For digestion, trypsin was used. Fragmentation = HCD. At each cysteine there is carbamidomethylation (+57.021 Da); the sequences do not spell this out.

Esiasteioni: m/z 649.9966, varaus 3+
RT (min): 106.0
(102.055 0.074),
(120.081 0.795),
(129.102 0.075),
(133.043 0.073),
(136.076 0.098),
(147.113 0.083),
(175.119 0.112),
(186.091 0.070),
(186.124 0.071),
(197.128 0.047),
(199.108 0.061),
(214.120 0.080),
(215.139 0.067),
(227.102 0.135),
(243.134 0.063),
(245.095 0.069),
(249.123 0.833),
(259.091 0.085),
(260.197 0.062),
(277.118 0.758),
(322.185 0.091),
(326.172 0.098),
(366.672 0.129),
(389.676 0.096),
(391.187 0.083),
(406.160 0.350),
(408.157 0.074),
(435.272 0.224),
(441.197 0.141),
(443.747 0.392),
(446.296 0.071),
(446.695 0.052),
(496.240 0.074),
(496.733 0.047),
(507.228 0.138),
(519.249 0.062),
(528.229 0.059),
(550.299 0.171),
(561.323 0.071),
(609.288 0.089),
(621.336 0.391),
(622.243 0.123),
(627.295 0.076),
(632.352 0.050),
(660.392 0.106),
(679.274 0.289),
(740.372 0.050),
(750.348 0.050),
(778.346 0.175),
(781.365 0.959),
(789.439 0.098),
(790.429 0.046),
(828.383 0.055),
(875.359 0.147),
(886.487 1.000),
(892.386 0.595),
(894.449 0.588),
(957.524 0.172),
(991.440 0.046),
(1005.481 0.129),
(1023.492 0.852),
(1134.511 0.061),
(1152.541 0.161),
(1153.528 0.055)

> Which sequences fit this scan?
PM(+15.99)YVDGVNVAPEVDSVLK (secure)

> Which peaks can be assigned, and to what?
147.113: y1, 260.197: y2, 446.296: y4, 561.323: y5, 660.392: y6, 789.439: y7, 886.487: y8, 443.747: y8^2+, 957.524: y9, 245.095: b2, 408.157: b3, 507.228: b4, 679.274: b6, 778.346: b7, 892.386: b8, 129.102: y1-H2O, 215.139: y4-NH3^2+, 322.185: y6-NH3^2+, 828.383: b8-CH4SO, 875.359: b8-NH3, 750.348: a7, 326.172: int PEV, 441.197: int PEVD, 528.229: int PEVDS, 627.295: int PEVDSV, 102.055: immonium E, 136.076: immonium Y